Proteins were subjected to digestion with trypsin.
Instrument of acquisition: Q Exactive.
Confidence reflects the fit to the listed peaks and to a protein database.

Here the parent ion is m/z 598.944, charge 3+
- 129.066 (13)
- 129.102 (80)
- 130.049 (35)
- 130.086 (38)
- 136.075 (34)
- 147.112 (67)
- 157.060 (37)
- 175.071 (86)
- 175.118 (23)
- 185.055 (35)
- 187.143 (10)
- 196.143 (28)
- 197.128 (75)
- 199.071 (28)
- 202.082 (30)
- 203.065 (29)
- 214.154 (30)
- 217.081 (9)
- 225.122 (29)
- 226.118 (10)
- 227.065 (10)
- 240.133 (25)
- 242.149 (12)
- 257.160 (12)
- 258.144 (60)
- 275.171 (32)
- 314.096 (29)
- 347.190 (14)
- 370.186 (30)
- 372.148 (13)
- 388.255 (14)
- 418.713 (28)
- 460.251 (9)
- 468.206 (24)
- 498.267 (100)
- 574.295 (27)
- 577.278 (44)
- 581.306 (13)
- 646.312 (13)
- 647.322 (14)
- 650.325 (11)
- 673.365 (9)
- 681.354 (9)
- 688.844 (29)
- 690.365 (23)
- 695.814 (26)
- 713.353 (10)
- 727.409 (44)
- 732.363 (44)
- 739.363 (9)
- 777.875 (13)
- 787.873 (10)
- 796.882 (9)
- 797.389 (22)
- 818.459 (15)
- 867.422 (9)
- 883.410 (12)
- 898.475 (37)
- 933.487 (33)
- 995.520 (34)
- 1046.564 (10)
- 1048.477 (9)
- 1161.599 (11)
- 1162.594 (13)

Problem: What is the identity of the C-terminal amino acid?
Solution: Lysine, written K.

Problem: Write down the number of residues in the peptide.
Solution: Its length is 16 residues.

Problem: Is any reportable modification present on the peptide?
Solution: The answer is no.

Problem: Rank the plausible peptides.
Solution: DSESSQDLDKLTEAEK (prob. 99%)

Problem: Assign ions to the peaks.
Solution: y1-H2O+ at 129.102, y1-NH3+ at 130.086, y1+ at 147.112, a2+ at 175.071, b2-H2O+ at 185.055, b2+ at 203.065, y2-H2O+ at 258.144, b3-H2O+ at 314.096, y3+ at 347.190, y5+ at 577.278, y10++ at 581.306, y12++ at 688.844, y6+ at 690.365, y13++ at 732.363, y14-H2O++ at 787.873, y14++ at 796.882, y7+ at 818.459, y8+ at 933.487, y9+ at 1046.564, y10+ at 1161.599, y10+ M+1 at 1162.594

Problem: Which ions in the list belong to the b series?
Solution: b2.